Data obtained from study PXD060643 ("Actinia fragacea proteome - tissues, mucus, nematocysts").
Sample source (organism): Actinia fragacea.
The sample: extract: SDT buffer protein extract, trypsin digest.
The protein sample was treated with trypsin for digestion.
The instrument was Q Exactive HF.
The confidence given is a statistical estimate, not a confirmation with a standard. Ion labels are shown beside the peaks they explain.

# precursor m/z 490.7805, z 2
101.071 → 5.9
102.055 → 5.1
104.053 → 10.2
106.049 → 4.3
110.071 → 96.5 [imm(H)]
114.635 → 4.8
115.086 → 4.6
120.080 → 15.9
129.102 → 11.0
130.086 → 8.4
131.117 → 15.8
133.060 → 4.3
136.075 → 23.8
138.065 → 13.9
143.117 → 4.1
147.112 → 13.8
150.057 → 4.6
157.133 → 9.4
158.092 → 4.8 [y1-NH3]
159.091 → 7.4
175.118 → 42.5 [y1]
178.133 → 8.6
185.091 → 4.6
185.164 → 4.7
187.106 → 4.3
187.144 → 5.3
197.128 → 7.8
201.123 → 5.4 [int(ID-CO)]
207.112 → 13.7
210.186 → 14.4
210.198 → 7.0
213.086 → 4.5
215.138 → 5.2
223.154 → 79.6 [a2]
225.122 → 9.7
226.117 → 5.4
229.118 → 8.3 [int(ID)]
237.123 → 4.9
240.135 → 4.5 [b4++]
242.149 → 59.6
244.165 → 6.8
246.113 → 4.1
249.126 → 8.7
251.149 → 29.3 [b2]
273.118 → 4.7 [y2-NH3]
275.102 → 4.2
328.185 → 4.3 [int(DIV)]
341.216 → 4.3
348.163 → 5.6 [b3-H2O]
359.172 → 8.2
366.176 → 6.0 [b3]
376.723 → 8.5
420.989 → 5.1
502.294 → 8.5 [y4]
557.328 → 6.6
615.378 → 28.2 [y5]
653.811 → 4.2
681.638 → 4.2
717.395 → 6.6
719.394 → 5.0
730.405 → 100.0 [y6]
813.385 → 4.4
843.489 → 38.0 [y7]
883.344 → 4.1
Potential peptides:
- HIDIVLDR 0.99
Formula: C43H73N13O13 | Bond coverage: 5 of 7 | Protein match: Tubulin alpha chain (LOC116294078, A0A6P8HXS3) | Cleavage: one end was not made by the enzyme